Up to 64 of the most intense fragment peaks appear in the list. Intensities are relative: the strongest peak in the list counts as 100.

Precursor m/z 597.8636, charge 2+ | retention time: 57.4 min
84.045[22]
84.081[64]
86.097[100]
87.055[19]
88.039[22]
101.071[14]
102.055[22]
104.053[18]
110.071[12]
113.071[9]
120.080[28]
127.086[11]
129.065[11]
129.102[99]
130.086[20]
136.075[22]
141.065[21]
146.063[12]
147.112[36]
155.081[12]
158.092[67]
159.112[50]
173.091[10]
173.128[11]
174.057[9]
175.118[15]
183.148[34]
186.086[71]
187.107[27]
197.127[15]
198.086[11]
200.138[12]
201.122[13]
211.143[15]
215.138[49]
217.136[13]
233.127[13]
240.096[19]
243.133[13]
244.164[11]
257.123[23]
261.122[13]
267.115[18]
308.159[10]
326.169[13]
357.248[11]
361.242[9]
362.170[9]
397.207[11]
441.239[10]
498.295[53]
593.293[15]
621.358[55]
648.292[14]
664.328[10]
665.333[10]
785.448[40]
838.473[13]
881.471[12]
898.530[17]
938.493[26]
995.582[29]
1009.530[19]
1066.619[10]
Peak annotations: y1 +K at 147.112; y3 +PI at 357.248; y8 at 785.448; y9 +L at 898.530; y10 +P at 995.582; y10^2+ at 498.295; y11 +A at 1066.619; b2 +KA at 200.138; b9 at 838.473; y1-18 at 129.102; y1-17 at 130.086; imm K-17 at 84.081; imm L/I at 86.097; imm N at 87.055
Call: KAPLGSIGNPIK
Match confidence: high
Formula: C54H95N15O15
Calculated monoisotopic mass: 1193.7132 Da
Mass error: -0.5 ppm
Explained intensity: 35%
Protein match: Calpain 12 (capn12, A0A671VZW4)
Probably mixed in: NAAGPYPYTLK, 2+, precursor 597.81. Ions: b2 at 186.086; b3 at 257.123; y3 at 361.242; y5 at 621.358; y7 at 881.471; y8 at 938.493; y9 at 1009.530

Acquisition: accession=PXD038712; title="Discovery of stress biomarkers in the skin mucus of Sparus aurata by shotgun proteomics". The material is from Sparus aurata. Sample conditions: material: skin mucus; treatment: hypoxia. Proteins were subjected to digestion with trypsin. The mass spectrometer used for acquisition was Q Exactive.